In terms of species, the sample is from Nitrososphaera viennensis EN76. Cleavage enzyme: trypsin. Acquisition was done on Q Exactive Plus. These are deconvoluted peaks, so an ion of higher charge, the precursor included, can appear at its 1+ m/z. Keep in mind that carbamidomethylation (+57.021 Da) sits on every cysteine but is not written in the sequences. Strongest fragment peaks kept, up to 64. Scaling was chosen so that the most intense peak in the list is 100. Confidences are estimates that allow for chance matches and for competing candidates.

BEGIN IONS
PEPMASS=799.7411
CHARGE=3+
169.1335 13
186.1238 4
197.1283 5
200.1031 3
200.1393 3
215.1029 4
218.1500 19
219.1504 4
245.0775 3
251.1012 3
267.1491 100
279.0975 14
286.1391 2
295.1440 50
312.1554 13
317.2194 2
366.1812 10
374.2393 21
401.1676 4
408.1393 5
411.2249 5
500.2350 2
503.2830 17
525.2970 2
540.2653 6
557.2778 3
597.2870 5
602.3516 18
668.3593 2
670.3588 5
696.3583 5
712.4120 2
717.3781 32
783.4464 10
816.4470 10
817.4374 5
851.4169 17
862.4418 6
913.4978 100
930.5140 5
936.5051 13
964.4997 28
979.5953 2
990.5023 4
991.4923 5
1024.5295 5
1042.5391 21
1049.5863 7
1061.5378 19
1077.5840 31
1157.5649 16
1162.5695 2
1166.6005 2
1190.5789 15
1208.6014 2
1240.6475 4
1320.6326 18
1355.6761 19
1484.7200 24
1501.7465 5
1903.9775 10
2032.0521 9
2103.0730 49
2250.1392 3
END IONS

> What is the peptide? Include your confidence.
1) FFAQSNRLIYDEPVDVEGVAK | 0.99

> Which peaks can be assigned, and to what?
int(PV-CO) = 169.13 | int(PV) = 197.13 | int(AQ) = 200.10 | y2-H2O = 200.14 | int(VD) = 215.10 | y2 = 218.15 | int(DE) = 245.08 | int(YD-CO) = 251.10 | a2 = 267.15 | int(YD) = 279.10 | int(VEG) = 286.14 | b2 = 295.14 | int(PVD) = 312.16 | y3 = 317.22 | b3 = 366.18 | y4 = 374.24 | int(DVEG) = 401.17 | int(YDE) = 408.14 | int(PVDV) = 411.22 | y5 = 503.28 | int(PVDVE) = 540.27 | int(PVDVEG) = 597.29 | y6 = 602.35 | y7 = 717.38 | y8 = 816.45 | b7 = 851.42 | y9 = 913.50 | a8 = 936.51 | b8 = 964.50 | y10-H2O = 1024.53 | y10 = 1042.54 | a9 = 1049.59 | b9 = 1077.58 | y11 = 1157.56 | b10 = 1240.65 | y12 = 1320.63 | b11 = 1355.68 | b12 = 1484.72 | y17 = 1903.98 | y18 = 2032.05 | y19 = 2103.07 | y20 = 2250.14

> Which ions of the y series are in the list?
y2, y3, y4, y5, y6, y7, y8, y9, y10, y11, y12, y17, y18, y19 and y20.

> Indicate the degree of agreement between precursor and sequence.
The theoretical value, m/z 799.7410, yields a relative error of +0.1 ppm.